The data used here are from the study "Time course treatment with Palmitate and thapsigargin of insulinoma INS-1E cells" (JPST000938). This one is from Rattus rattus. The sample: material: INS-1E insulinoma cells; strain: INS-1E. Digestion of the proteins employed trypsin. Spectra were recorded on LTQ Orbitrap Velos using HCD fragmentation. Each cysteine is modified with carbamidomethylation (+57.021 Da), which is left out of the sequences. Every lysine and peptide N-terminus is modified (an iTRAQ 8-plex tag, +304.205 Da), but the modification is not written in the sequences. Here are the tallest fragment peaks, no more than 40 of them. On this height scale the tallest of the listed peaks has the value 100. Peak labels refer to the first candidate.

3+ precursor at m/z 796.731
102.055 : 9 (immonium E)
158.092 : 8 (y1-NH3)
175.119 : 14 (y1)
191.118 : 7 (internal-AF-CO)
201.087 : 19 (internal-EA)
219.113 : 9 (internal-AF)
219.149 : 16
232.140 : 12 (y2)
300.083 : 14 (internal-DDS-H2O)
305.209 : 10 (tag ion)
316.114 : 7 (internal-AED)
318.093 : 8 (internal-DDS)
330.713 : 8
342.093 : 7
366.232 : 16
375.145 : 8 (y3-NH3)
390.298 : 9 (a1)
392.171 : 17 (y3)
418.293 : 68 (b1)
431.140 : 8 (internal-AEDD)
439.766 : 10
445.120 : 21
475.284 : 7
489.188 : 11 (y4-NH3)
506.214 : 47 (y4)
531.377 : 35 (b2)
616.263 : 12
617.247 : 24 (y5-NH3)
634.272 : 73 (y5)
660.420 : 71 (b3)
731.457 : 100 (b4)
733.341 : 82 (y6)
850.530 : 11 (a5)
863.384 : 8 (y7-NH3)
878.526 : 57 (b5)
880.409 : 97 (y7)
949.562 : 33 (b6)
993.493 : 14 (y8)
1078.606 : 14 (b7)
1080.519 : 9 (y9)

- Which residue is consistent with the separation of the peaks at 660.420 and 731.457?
  The interval measures 71.037 and matches alanine (A), residue mass 71.037.

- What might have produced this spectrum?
  - ILEAFAEDDSLFVQNCGR	99%

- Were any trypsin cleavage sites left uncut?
  None.

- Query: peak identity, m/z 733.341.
  m/z 733.341 = y6; the last 6 residues (VQNCGR), charge 1+.

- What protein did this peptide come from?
  Phosphatidylinositol 3,4,5-trisphosphate-dependent Rac exchanger 1 protein (Prex1, A0A8I6GLR6, Rattus norvegicus), residues 873 to 890; the same sequence is also encoded elsewhere (other genes: 1).

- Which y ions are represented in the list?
  y1, y2, y3, y4, y5, y6, y7, y8 and y9.